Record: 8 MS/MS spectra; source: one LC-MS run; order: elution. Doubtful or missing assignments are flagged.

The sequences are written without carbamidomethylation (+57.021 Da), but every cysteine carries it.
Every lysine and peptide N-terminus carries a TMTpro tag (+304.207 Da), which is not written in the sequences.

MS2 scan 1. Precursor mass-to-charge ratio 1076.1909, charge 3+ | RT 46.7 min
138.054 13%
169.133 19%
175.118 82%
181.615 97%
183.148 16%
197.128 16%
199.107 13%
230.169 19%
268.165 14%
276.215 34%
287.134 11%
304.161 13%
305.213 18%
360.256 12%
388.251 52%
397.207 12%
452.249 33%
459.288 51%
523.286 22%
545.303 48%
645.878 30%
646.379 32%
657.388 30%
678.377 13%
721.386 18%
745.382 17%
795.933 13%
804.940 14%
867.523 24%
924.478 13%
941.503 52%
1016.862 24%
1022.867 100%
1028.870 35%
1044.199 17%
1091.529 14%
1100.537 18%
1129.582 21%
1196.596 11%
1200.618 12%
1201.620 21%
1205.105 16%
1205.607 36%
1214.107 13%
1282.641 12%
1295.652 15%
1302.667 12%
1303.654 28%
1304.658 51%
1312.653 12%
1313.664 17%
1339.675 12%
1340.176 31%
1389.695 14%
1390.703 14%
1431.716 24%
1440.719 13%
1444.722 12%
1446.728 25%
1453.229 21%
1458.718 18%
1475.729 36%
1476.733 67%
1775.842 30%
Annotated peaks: {"175.118": "y1 +R", "304.161": "y2 +E", "545.303": "y4 +QI", "745.382": "y6 +AE", "941.503": "y8 +PV", "1129.582": "y10 +ST", "1200.618": "y11 +A", "1475.729": "y14 +SST", "452.249": "b1 +M(+15.99)", "523.286": "b2 +A", "721.386": "b4 +PT", "287.134": "y2-NH3", "924.478": "y8-NH3", "1303.654": "y25-H3PO4++", "459.288": "b2-CH4SO", "657.388": "b4-CH4SO", "867.523": "b6-CH4SO", "268.165": "internal PVA", "397.207": "internal PVAE", "305.213": "tag ion"}
What it could be:
* M(+15.99)APTPIPTRS(+79.97)PSDSSTASTPVAEQIER: 0.50
* M(+15.99)APTPIPT(+79.97)RSPSDSSTASTPVAEQIER: 0.15
* M(+15.99)APTPIPTRSPS(+79.97)DSSTASTPVAEQIER: 0.15
* M(+15.99)APT(+79.97)PIPTRSPSDSSTASTPVAEQIER: 0.10
Positional isomers that this scan does not fully resolve.

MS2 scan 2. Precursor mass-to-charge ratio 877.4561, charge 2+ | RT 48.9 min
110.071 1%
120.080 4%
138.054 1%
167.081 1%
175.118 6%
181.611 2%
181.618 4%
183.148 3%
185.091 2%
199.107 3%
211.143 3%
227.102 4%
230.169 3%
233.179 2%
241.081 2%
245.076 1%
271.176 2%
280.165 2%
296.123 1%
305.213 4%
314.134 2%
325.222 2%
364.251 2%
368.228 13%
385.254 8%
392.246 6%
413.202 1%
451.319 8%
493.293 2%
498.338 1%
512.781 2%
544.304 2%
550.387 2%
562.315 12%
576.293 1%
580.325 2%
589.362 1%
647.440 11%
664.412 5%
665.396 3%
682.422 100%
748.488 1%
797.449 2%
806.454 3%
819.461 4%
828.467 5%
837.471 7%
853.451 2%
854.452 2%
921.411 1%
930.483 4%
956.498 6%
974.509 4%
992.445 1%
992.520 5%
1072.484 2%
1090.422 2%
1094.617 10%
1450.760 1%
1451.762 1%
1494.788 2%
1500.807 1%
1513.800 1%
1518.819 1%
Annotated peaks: {"175.118": "y1 +R", "385.254": "y3 +PI", "498.338": "y4 +I", "682.422": "y6 +PS", "797.449": "y7 +D", "1094.617": "y10 +PVT", "392.246": "b1 +S", "493.293": "b2 +T", "1072.484": "b7", "271.176": "y2-NH3", "368.228": "y3-NH3", "664.412": "y6-H2O", "665.396": "y6-NH3", "562.315": "b3-H3PO4", "974.509": "b7-H3PO4", "364.251": "a1", "828.467": "parent-H3PO4++", "167.081": "internal PS-H2O", "183.148": "internal IP-CO", "185.091": "internal PS", "211.143": "internal IP", "296.123": "internal TDP-H2O", "314.134": "internal TDP", "413.202": "internal PVTD", "305.213": "tag ion"}
What it could be:
* STS(+79.97)PVTDPSIPIR: 0.95
Cleavages seen: 8 of 12

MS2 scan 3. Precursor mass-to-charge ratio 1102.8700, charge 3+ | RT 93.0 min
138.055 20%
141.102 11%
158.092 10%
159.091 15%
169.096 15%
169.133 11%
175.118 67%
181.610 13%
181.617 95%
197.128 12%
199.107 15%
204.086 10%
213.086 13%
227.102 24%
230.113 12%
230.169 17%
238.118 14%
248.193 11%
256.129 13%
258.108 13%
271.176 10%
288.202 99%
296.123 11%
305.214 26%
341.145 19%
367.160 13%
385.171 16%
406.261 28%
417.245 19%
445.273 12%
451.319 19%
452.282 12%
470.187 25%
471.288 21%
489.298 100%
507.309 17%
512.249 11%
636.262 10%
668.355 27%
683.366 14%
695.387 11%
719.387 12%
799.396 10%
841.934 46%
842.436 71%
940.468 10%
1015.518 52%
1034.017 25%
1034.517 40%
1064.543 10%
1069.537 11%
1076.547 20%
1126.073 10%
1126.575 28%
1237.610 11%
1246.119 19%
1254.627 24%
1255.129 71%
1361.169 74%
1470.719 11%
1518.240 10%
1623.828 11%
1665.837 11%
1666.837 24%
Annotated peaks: {"175.118": "y1 +R", "288.202": "y2 +I", "417.245": "y3 +E", "1015.518": "y8", "841.934": "y13++", "1034.017": "y17++", "1069.537": "y18++ +A", "1126.073": "y19++ +L", "1254.627": "y21++ +QE", "406.261": "b1 +T", "158.092": "y1-NH3", "271.176": "y2-NH3", "1665.837": "y13-NH3", "1246.119": "y21-NH3++", "489.298": "b2-H3PO4", "1623.828": "b13-H3PO4", "238.118": "internal PAS-H2O", "256.129": "internal PAS", "341.145": "internal PDQ", "385.171": "internal PASE", "470.187": "internal PDQE", "512.249": "internal EPVW", "668.355": "internal PVWER", "159.091": "imm(W)", "305.214": "tag ion", "842.436": "y13++ isotope", "1034.517": "y17++ isotope"}
What it could be:
* TT(+79.97)PDQELAPASEPVWERPWSVEEIR: 0.98
Cleavages seen: 10 of 24
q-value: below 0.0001

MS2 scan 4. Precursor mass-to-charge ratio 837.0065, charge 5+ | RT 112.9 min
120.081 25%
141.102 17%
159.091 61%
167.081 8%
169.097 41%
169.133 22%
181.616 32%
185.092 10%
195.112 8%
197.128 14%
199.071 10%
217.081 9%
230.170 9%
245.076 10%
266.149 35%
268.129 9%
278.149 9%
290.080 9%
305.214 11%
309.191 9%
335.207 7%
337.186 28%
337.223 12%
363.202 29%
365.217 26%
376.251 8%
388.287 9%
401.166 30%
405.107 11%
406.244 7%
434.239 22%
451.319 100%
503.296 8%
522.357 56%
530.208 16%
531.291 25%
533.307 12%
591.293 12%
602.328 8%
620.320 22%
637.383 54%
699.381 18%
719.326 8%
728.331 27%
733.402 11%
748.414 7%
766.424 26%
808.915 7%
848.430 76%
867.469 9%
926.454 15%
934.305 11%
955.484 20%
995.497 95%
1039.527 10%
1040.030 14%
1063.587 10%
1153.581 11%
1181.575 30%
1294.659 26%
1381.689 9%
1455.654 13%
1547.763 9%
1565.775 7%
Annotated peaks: {"451.319": "y1 +K", "522.357": "y2 +A", "637.383": "y3 +D", "766.424": "y4 +E", "926.454": "y5 +C", "1455.654": "y10", "728.331": "y10++", "376.251": "b1 +A", "620.320": "b3 +ED", "733.402": "b4 +L", "848.430": "b5 +D", "995.497": "b6 +F", "1181.575": "b7 +W", "1294.659": "b8 +L", "1381.689": "b9 +S", "748.414": "y4-H2O", "719.326": "y10-H2O++", "1565.775": "b11-H3PO4", "1153.581": "a7", "141.102": "internal PA-CO", "167.081": "internal PS-H2O", "169.097": "internal PA", "169.133": "internal PV-CO", "185.092": "internal PS", "195.112": "internal PP", "197.128": "internal PV", "199.071": "internal TD-H2O", "217.081": "internal TD", "245.076": "internal ED", "266.149": "internal PPA", "290.080": "internal EC", "337.186": "internal PAPA", "363.202": "internal PPPA", "365.217": "internal PAPV", "401.166": "internal PSTD", "405.107": "internal DEC", "434.239": "internal PPAPA", "530.208": "internal PSTDE", "531.291": "internal PPPAPA", "533.307": "internal PAPAPV", "120.081": "imm(F)", "159.091": "imm(W)", "305.214": "tag ion"}
What it could be:
* AEDLDFWLSTT(+79.97)PPPAPAPAPAPVPSTDECEDAK: 0.65
* AEDLDFWLST(+79.97)TPPPAPAPAPAPVPSTDECEDAK: 0.20
* something else: 0.15
Positional isomers that this scan does not fully resolve.

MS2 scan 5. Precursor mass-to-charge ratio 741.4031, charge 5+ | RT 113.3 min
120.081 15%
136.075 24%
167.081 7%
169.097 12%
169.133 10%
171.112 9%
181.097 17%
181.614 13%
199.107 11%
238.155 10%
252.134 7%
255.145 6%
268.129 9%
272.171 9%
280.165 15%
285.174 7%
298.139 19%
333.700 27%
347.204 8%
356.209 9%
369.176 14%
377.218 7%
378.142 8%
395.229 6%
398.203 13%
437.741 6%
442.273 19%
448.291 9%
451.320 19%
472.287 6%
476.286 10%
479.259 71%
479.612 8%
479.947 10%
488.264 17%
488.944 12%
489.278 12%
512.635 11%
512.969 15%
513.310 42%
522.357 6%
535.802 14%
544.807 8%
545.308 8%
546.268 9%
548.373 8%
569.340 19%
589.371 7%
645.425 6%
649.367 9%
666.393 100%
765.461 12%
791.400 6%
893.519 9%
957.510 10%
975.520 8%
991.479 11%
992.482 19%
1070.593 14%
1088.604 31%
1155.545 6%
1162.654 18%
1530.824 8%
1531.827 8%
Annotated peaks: {"272.171": "y2 +PR", "472.287": "y4 +SL", "569.340": "y5 +P", "285.174": "y5++", "666.393": "y6 +P", "333.700": "y6++", "765.461": "y7 +V", "893.519": "y8 +Q", "1162.654": "y11 +PTA", "1530.824": "y15", "442.273": "b1 +H", "513.310": "b2 +A", "356.209": "b4++ +PT", "437.741": "b5++ +Y", "975.520": "b6 +T", "488.264": "b6++", "1088.604": "b7 +I", "544.807": "b7++", "255.145": "y2-NH3", "649.367": "y6-NH3", "347.204": "b4-H2O++", "957.510": "b6-H2O", "479.259": "b6-H2O++", "1070.593": "b7-H2O", "535.802": "b7-H2O++", "169.097": "internal AP", "171.112": "internal PT-CO", "181.097": "internal PT-H2O", "199.107": "internal PT", "298.139": "internal PAE", "369.176": "internal PAEA", "378.142": "internal PLS(+79.97)", "395.229": "internal PPSL", "398.203": "internal PTAQ", "136.075": "imm(Y)", "545.308": "b7++ isotope", "1531.827": "y15 isotope"}
What it could be:
* HAPTYTIPLS(+79.97)PVLSPTLPAEAPTAQVPPSLPR: 0.65
* HAPTYTIPLSPVLS(+79.97)PTLPAEAPTAQVPPSLPR: 0.25
* something else: 0.10
Positional isomers that this scan does not fully resolve.

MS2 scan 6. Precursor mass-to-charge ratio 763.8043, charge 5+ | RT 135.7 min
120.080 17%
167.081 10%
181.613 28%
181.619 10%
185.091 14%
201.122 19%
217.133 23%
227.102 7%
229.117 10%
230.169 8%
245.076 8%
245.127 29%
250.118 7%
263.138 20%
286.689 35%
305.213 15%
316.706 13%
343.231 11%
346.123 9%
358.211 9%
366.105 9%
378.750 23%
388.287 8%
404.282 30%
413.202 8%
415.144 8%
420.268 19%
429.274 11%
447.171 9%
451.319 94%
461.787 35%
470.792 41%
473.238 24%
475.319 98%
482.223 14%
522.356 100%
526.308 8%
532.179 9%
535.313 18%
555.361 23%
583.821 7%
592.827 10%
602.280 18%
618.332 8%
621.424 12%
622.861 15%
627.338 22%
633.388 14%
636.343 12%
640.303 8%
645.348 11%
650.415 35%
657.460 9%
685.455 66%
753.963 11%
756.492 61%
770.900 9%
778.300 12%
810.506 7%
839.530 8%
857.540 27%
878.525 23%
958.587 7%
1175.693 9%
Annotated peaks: {"451.319": "y1 +K", "522.356": "y2 +A", "650.415": "y3 +Q", "878.525": "y5 +DL", "1175.693": "y8 +PSI", "770.900": "y11++ +PTS(+79.97)", "404.282": "b1 +V", "475.319": "b2 +A", "685.455": "b4 +PL", "756.492": "b5 +A", "857.540": "b6 +T", "958.587": "b7 +T", "633.388": "y3-NH3", "622.861": "y9-H3PO4++", "839.530": "b6-H2O", "657.460": "a4", "167.081": "internal PS-H2O", "185.091": "internal PS", "201.122": "internal SL", "217.133": "internal PF-CO", "227.102": "internal EP", "229.117": "internal ID", "245.076": "internal ED", "245.127": "internal PF", "346.123": "internal TED", "358.211": "internal IPF", "366.105": "internal PTS(+79.97)", "413.202": "internal PSID", "447.171": "internal TTED", "473.238": "internal PFID", "602.280": "internal PFIDE", "120.080": "imm(F)", "305.213": "tag ion"}
What it could be:
* VAPLATTEDSLASIPFIDEPTS(+79.97)PSIDLQAK: 0.75
* VAPLATT(+79.97)EDSLASIPFIDEPTSPSIDLQAK: 0.05
* something else: 0.20
Positional isomers that this scan does not fully resolve.

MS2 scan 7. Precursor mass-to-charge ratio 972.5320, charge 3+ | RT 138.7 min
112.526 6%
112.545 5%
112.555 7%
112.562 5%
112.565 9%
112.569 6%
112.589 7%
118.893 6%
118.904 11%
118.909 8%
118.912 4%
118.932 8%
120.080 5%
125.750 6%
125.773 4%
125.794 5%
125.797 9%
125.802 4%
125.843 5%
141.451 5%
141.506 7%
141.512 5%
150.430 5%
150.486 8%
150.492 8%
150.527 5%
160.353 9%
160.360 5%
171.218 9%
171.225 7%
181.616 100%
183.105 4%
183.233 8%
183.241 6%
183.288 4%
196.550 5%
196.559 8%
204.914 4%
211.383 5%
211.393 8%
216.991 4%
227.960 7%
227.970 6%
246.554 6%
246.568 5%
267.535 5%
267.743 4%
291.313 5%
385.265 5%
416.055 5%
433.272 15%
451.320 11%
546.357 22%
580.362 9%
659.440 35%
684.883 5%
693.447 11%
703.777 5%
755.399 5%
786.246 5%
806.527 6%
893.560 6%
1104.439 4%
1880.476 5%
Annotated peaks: {"451.320": "y1 +K", "580.362": "y2 +E", "693.447": "y3 +L", "806.527": "y4 +L", "893.560": "y5 +S", "433.272": "b1 +Q", "546.357": "b2 +I", "659.440": "b3 +I", "120.080": "imm(F)"}
What it could be:
* QIIPPGFCTNTNDFLSLLEK: 0.90
Cleavages seen: 8 of 19
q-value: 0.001

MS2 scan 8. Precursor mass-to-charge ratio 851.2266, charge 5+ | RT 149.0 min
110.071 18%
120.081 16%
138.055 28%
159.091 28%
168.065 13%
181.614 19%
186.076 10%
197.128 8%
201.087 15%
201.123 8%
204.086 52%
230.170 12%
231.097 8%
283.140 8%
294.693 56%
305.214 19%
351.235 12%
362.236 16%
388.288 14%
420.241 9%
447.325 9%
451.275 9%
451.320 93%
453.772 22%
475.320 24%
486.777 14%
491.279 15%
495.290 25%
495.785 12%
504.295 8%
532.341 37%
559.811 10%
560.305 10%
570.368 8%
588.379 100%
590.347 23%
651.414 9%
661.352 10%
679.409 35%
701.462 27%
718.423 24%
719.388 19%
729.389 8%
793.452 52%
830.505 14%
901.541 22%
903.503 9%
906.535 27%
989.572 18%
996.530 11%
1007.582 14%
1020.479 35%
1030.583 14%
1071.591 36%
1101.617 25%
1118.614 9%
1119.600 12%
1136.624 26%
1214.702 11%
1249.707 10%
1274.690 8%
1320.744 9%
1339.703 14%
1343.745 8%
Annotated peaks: {"718.423": "y6", "903.503": "y8 +NA", "1071.591": "y10 +PA", "420.241": "b1 +D", "491.279": "b2 +A", "590.347": "b3 +V", "719.388": "b4 +E", "1020.479": "b7 +EGD", "159.091": "imm(W)", "305.214": "tag ion"}
What it could be:
* DAVEEGDWTATVVDQQDCTLSLQLTTPANAPIGLYR: 0.90
Cleavages seen: 8 of 35
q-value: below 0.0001

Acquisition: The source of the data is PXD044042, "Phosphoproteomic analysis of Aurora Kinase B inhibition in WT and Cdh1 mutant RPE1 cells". The sample was prepared from Homo sapiens. Experimental condition: strain: RPE1; material: cells; tmt mix: wild type and Cdh1 mutant, barasertib and untreated. Cleavage enzyme: trypsin. Which instrument and fragmentation? Orbitrap Eclipse and HCD.